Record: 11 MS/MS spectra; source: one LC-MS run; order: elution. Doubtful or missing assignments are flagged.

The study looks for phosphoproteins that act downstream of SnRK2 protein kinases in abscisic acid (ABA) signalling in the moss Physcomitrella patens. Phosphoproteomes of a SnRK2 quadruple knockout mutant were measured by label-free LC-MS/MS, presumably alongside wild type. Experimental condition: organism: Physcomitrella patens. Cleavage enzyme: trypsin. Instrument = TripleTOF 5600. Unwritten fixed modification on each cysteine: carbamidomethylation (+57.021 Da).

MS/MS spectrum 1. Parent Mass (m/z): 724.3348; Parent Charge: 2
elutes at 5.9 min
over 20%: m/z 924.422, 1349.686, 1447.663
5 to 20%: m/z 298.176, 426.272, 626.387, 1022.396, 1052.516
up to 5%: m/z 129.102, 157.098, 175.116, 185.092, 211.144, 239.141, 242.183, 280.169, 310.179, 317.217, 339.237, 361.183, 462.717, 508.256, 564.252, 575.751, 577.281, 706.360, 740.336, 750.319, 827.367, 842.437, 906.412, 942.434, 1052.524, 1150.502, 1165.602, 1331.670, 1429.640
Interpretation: SPIKPSYS[Phospho]FGER 0.90; else SPIKPS[Phospho]YSFGER 0.05
Same sequence; the site is what is uncertain.
Elemental formula: C62H95N16O22P
Explained intensity: 76%
Annotation (first sequence): 1447.663 -> precursor; 924.422 -> y8-H3PO4; 1022.396 -> y8; 298.176 -> b3; 1052.516 -> y9-H3PO4; 426.272 -> b4; 508.256 -> y4; 1165.602 -> y10-H3PO4; 827.367 -> y7-H3PO4; 185.092 -> b2; 157.098 -> a2; 339.237 -> internal-PIK; 280.169 -> b3-H2O; 211.144 -> internal-PI; 842.437 -> b8-H3PO4; 175.116 -> y1; 740.336 -> y6-H3PO4; 1150.502 -> y9; 575.751 -> y9++; 361.183 -> y3; 462.717 -> y8-H3PO4++

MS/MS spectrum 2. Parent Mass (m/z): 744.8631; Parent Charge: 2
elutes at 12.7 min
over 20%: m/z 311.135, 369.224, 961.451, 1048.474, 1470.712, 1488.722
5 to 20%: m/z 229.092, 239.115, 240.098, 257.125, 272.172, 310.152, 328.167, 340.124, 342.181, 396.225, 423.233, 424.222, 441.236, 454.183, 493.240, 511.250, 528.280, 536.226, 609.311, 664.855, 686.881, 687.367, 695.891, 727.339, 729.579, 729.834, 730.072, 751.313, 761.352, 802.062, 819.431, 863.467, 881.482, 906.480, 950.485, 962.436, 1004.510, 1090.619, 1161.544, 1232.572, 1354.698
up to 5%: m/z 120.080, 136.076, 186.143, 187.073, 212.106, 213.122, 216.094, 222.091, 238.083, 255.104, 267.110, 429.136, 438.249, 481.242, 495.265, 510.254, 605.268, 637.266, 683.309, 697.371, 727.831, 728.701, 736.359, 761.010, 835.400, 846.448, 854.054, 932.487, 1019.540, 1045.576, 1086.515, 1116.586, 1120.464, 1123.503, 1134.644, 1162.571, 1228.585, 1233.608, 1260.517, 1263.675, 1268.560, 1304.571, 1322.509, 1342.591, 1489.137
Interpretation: QQALSPLNTS[Phospho]PPR 0.99
Elemental formula: C60H102N19O23P
Explained intensity: 51%
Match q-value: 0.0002
Annotation: 1488.722 -> precursor; 369.224 -> y3; 961.451 -> y8; 1048.474 -> y9; 311.135 -> b3-NH3; 863.467 -> y8-H3PO4; 240.098 -> b2-NH3; 511.250 -> b5-NH3; 257.125 -> b2; 424.222 -> b4-NH3; 328.167 -> b3; 536.226 -> y4; 1161.544 -> y10; 423.233 -> b4-H2O; 239.115 -> b2-H2O; 528.280 -> b5; 310.152 -> b3-H2O; 272.172 -> y2; 751.313 -> y6; 1134.644 -> y11-H3PO4; 637.266 -> y5; 438.249 -> y4-H3PO4; 736.359 -> precursor-NH3++

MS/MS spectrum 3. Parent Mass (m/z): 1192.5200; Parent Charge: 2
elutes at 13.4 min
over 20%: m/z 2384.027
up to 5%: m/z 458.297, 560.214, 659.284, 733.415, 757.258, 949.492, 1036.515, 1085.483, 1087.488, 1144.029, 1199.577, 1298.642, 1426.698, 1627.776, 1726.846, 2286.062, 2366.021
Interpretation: S[Phospho]QSM[Oxidation]GAVSNQVYSSESSTPTLK 0.55; else SQS[Phospho]M[Oxidation]GAVSNQVYSSESSTPTLK 0.35
Same sequence; the site is what is uncertain.
Annotation (first sequence): 2384.027 -> precursor; 1036.515 -> y10; 1627.776 -> y15; 458.297 -> y4; 1199.577 -> y11; 659.284 -> b7-H3PO4; 560.214 -> b6-H3PO4; 1087.488 -> b11-H3PO4; 733.415 -> y7; 1298.642 -> y12; 949.492 -> y9; 1426.698 -> y13; 757.258 -> b7; 1726.846 -> y16

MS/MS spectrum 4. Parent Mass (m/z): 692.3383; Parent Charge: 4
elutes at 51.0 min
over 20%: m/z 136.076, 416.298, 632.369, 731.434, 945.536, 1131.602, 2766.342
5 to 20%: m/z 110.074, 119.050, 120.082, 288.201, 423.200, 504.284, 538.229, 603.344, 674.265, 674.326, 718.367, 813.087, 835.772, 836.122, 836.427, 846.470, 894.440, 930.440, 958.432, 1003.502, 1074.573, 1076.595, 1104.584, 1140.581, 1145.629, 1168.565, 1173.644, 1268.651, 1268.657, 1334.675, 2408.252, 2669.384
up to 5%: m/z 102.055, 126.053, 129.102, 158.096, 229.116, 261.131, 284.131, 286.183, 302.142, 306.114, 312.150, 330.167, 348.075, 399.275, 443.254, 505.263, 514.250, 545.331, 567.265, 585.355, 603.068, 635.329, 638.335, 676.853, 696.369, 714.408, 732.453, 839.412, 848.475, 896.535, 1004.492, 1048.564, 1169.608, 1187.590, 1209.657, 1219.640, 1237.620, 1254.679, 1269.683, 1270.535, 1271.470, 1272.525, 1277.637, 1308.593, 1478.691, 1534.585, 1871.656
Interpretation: YPSM[Oxidation]PRYPLS[Phospho]PLHGEVDVSEIRK 0.50; else YPS[Phospho]M[Oxidation]PRYPLSPLHGEVDVSEIRK 0.25; else YPSM[Oxidation]PRY[Phospho]PLSPLHGEVDVSEIRK 0.10
Same sequence; the site is what is uncertain.
Annotation (first sequence): 2766.342 -> precursor; 136.076 -> imm(Y); 1131.602 -> y10; 632.369 -> y5; 416.298 -> y3; 731.434 -> y6; 945.536 -> y8; 110.074 -> imm(H); 846.470 -> y7; 1268.657 -> y11; 1074.573 -> y9; 2408.252 -> y21-H3PO4; 423.200 -> internal-HGEV; 545.331 -> y4; 330.167 -> internal-SEI; 714.408 -> y6-NH3; 129.102 -> y1-H2O; 399.275 -> y3-NH3; 286.183 -> y2-NH3; 102.055 -> imm(E); 1270.535 -> b10-H2O

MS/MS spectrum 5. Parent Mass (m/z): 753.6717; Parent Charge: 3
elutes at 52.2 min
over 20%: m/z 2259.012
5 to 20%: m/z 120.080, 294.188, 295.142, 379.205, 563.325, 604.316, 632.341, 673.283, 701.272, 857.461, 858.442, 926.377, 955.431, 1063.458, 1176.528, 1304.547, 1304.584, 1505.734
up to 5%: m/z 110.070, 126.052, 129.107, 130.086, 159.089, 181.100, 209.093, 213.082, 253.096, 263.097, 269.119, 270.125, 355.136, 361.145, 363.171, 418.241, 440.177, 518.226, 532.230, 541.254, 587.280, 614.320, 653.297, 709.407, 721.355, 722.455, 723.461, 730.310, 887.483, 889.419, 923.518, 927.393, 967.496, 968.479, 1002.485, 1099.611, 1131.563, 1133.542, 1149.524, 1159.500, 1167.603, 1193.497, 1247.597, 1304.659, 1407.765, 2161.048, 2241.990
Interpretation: FDWDHPQHLQPQS[Phospho]PTAFK 0.90
Elemental formula: C101H140N27O31P
Explained intensity: 56%
Annotation: 2259.012 -> precursor; 955.431 -> y8; 563.325 -> y5; 701.272 -> b5; 1304.584 -> b10; 120.080 -> imm(F); 294.188 -> y2; 632.341 -> y6-H3PO4; 1176.528 -> b9; 926.377 -> b7; 857.461 -> y8-H3PO4; 1063.458 -> b8; 159.089 -> imm(W); 130.086 -> y1-NH3; 730.310 -> y6; 532.230 -> b8++; 110.070 -> imm(H); 1159.500 -> b9-NH3

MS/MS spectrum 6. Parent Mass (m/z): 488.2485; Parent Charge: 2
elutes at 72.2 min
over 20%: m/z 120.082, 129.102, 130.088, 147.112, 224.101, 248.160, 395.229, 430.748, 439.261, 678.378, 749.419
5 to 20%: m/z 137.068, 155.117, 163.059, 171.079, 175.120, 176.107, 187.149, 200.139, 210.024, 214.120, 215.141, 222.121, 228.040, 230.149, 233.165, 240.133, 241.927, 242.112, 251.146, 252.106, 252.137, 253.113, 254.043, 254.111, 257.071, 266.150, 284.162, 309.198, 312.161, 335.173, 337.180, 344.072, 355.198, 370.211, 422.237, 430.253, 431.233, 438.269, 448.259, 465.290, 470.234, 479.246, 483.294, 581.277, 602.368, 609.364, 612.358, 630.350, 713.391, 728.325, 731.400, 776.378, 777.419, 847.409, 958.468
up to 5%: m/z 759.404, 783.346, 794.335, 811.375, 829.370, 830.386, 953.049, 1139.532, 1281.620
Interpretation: KAS[Phospho]TIFTK 0.95
Elemental formula: C41H71N10O15P
Explained intensity: 56%
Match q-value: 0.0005
Annotation: 439.261 -> precursor-H3PO4++; 129.102 -> y1-H2O; 749.419 -> y7-H3PO4; 248.160 -> y2; 120.082 -> imm(F); 395.229 -> y3; 147.112 -> y1; 130.088 -> y1-NH3; 678.378 -> y6-H3PO4; 200.139 -> b2; 230.149 -> y2-H2O; 630.350 -> b6-H3PO4; 847.409 -> y7; 731.400 -> b7-H3PO4; 479.246 -> precursor-H2O++; 483.294 -> b5-H3PO4; 609.364 -> y5; 370.211 -> b4-H3PO4; 728.325 -> b6; 215.141 -> internal-TI; 581.277 -> b5; 829.370 -> b7; 811.375 -> b7-H2O; 830.386 -> y7-NH3

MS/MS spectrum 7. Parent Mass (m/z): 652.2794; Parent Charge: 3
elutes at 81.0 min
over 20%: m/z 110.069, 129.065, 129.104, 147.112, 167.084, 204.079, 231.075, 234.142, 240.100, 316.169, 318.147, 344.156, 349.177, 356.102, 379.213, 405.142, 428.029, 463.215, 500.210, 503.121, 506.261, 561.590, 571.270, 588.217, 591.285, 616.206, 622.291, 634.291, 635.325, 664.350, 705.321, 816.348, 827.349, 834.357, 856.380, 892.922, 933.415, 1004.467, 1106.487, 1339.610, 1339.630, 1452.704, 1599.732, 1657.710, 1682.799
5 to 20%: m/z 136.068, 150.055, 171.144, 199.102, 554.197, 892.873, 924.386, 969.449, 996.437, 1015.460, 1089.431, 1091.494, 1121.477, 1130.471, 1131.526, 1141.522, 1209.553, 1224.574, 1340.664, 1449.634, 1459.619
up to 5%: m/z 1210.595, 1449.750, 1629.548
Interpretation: S[Phospho]STM[Oxidation]IPTHAVENGANDSK 0.40; else SS[Phospho]TM[Oxidation]IPTHAVENGANDSK 0.35; else SST[Phospho]M[Oxidation]IPTHAVENGANDSK 0.25
Same sequence; the site is what is uncertain.
Annotation (first sequence): 1339.630 -> y13; 834.357 -> y8; 705.321 -> y7; 234.142 -> y2; 1004.467 -> y10; 405.142 -> b4-H3PO4; 933.415 -> y9; 1452.704 -> y14; 1599.732 -> y15; 463.215 -> y4; 129.065 -> internal-GA; 1682.799 -> y16-H2O; 110.069 -> imm(H); 616.206 -> b5; 349.177 -> y3; 147.112 -> y1; 344.156 -> y7-H2O++; 816.348 -> y8-H2O; 129.104 -> y1-H2O; 503.121 -> b4; 571.270 -> y11++; 1141.522 -> y11; 1121.477 -> b10; 1224.574 -> y12-H2O

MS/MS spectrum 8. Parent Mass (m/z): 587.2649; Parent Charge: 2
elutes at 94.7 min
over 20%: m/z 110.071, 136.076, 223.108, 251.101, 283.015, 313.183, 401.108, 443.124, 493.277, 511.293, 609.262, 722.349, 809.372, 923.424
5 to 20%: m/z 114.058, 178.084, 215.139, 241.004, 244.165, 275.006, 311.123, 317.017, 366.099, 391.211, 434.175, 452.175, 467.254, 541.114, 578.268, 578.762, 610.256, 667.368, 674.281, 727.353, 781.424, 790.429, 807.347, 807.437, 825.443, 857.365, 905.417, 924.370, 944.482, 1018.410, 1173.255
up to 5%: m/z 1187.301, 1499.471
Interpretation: SYNSLPTS[Phospho]PK 0.98
Elemental formula: C48H77N12O20P
Explained intensity: 50%
Annotation: 223.108 -> a2; 609.262 -> y5; 923.424 -> y8; 313.183 -> y3-H3PO4; 136.076 -> imm(Y); 809.372 -> y7; 251.101 -> b2; 722.349 -> y6; 511.293 -> y5-H3PO4; 905.417 -> y8-H2O; 244.165 -> y2; 452.175 -> b4; 825.443 -> y8-H3PO4

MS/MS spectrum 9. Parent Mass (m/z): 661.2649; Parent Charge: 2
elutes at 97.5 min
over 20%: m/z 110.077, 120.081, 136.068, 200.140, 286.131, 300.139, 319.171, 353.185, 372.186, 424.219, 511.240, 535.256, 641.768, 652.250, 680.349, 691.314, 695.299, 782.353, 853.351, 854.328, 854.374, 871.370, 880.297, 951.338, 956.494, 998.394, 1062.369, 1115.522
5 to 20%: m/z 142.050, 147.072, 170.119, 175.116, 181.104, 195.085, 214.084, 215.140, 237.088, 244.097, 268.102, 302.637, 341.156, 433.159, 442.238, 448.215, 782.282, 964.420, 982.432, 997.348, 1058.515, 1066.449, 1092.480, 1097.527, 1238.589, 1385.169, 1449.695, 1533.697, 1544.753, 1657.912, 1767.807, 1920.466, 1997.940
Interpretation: ELQASCS[Phospho]FSGR 0.95
Elemental formula: C50H81N16O22PS
Explained intensity: 40%
Annotation: 353.185 -> b3-H2O; 880.297 -> y7; 951.338 -> y8; 853.351 -> y8-H3PO4; 535.256 -> y5-H3PO4; 695.299 -> y6-H3PO4; 319.171 -> y3; 424.219 -> b4-H2O; 511.240 -> b5-H2O; 652.250 -> precursor-H2O++; 1062.369 -> y9-NH3; 120.081 -> imm(F); 175.116 -> y1; 215.140 -> a2; 442.238 -> b4

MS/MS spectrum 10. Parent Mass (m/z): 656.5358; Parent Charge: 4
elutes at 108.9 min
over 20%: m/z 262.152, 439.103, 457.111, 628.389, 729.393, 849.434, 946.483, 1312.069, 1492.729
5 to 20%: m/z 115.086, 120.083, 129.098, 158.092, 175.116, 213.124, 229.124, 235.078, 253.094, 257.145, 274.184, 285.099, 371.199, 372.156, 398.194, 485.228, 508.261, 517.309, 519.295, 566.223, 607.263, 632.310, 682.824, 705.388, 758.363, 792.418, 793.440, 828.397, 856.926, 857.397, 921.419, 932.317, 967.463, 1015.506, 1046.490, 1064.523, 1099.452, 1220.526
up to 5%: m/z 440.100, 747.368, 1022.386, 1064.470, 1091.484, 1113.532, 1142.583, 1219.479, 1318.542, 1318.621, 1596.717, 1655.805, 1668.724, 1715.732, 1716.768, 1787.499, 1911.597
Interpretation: DHS[Phospho]SKFEGYGAGSRPGYSQEEVR 0.50; else DHSS[Phospho]KFEGYGAGSRPGYSQEEVR 0.40
Same sequence; the site is what is uncertain.
Annotation (first sequence): 1312.069 -> precursor++; 1492.729 -> y14; 682.824 -> y12++; 274.184 -> y2; 253.094 -> b2; 566.223 -> b9++; 828.397 -> y15++; 120.083 -> imm(F); 158.092 -> y1-NH3; 175.116 -> y1; 235.078 -> b2-H2O; 921.419 -> y17++; 967.463 -> y8; 1064.523 -> y9; 1046.490 -> y9-H2O; 1655.805 -> y15; 747.368 -> y6

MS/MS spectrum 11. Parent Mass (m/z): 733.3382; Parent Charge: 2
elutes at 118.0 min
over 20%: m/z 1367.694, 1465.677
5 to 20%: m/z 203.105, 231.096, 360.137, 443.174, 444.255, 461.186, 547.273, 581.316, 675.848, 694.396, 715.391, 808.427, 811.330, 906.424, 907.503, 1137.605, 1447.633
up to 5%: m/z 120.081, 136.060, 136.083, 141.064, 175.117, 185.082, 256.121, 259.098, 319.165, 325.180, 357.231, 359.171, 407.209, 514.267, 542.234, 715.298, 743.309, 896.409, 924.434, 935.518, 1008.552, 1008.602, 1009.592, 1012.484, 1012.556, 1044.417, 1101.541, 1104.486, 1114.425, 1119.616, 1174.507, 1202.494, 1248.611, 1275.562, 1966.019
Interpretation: TEETVNLHS[Phospho]LSR 0.55; else TEETVNLHSLS[Phospho]R 0.40
Same sequence; the site is what is uncertain.
Annotation (first sequence): 581.316 -> y5-H3PO4; 231.096 -> b2; 907.503 -> y8-H3PO4; 444.255 -> y4-H3PO4; 808.427 -> y7-H3PO4; 203.105 -> a2; 461.186 -> b4; 443.174 -> b4-H2O; 694.396 -> y6-H3PO4; 360.137 -> b3; 1137.605 -> y10-H3PO4; 906.424 -> y7; 542.234 -> y4; 357.231 -> y3-H2O; 924.434 -> b8; 1008.552 -> y9-H3PO4; 175.117 -> y1